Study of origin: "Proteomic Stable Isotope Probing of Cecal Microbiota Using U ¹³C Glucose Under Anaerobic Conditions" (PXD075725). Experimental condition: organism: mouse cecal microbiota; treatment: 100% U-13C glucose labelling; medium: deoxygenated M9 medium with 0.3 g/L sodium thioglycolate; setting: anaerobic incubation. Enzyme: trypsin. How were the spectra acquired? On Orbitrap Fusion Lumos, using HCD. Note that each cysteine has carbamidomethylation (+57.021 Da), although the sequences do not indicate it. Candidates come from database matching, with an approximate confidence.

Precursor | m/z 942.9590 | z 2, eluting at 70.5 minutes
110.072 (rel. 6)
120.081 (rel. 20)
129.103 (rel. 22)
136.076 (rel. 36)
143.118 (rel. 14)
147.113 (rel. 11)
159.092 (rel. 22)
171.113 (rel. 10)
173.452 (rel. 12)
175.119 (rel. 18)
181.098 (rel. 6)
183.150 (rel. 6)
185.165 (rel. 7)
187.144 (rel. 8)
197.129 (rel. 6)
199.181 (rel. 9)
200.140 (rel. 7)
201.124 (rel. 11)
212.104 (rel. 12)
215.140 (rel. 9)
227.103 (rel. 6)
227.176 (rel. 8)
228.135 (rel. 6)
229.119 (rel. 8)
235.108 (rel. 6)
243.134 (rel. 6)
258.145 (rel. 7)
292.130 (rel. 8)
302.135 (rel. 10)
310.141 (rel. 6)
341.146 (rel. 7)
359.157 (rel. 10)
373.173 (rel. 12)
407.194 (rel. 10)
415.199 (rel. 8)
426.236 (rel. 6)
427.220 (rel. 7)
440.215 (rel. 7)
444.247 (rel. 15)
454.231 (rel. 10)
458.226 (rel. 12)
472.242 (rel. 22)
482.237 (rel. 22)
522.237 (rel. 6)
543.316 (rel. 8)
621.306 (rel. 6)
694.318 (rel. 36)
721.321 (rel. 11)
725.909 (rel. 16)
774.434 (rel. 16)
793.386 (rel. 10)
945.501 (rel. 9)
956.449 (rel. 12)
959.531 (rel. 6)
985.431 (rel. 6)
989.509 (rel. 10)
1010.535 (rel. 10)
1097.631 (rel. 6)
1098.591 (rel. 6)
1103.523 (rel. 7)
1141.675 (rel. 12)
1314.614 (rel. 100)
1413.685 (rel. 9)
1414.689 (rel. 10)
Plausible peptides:
#1 GISDVVPNFYVPDYGSR [99%]
Elemental formula: C86H125N21O27 | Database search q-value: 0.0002 | Measured neutral mass: 1883.903 Da | Residues the ladder does not order: G1-I2, P7-N8, P12-D13, Y14-S16
Explained peaks: 120.081 is immonium F, 136.076 is immonium Y, 143.118 is a2, 171.113 is b2, 175.119 is y1, 197.129 is int. VP, 201.124 is int. IS, 212.104 is int. PN, 258.145 is b3, 302.135 is int. SDV, 373.173 is b4, 444.247 is a5, 454.231 is b5-H2O, 472.242 is b5, 482.237 is y4, 522.237 is int. PNFY, 621.306 is int. PNFYV, 694.318 is y6, 793.386 is y7, 956.449 is y8, 1103.523 is y9, 1314.614 is y11, 1413.685 is y12, 1414.689 is y12 isotope